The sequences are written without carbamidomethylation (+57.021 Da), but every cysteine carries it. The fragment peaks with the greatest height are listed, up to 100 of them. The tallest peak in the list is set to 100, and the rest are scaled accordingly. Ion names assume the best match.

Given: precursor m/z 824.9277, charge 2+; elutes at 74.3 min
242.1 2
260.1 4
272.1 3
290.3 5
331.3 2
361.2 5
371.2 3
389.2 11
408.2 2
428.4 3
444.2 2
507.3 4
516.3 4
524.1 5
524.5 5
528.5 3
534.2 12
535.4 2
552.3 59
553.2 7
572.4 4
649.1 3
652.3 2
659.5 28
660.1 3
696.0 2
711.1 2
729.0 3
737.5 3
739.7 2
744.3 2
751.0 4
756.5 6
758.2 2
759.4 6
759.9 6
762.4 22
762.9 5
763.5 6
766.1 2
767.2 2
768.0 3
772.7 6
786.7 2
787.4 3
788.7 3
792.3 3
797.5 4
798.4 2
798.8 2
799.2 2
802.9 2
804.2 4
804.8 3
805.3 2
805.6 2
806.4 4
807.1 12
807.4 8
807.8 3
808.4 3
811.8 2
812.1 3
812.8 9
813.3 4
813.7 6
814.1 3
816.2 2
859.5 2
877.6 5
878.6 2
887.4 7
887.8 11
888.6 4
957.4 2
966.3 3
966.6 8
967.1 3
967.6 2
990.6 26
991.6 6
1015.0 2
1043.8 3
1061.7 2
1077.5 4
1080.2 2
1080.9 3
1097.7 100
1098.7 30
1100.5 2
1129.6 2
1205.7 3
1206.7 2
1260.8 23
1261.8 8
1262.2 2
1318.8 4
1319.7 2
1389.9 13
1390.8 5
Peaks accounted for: 331.3 = y3 +AQL, 572.4 = y5 +QL, 659.5 = y6 +S, 1097.7 = y10, 1260.8 = y11 +Y, 290.3 = b3 +SSD, 389.2 = b4 +V, 552.3 = b5 +Y, 762.4 = b7 +PI, 877.6 = b8 +D, 990.6 = b9 +I, 1205.7 = b11 +SQ, 1318.8 = b12 +L, 1389.9 = b13 +A, 371.2 = b4-H2O, 534.2 = b5-H2O, 859.5 = b8-H2O, 361.2 = a4, 535.4 = b5-H2O isotope, 553.2 = b5 isotope, 878.6 = b8 isotope, 991.6 = b9 isotope, 1098.7 = y10 isotope, 1206.7 = b11 isotope, 1261.8 = y11 isotope, 1319.7 = b12 isotope, 1390.8 = b13 isotope
Ranking:
1. SSDVYPIDISQLAQL	0.99
PTMs: none | Calculated monoisotopic mass: 1647.8356 Da | Error: +3.2 ppm | Explained intensity: 59% | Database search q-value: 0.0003 | Neutral mass: 1647.841 Da

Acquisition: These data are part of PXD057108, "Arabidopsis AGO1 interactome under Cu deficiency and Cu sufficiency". This one is from Arabidopsis thaliana. Sample details: strain: Col-0; material: seedlings; time: 12 days growth; extract: Strep-Tactin affinity purification of TST-AGO1 complexes. Proteolysis: trypsin. MS instrument: Orbitrap Fusion | fragmentation: CID. Fragments were measured at unit resolution, so match them within 0.5 m/z.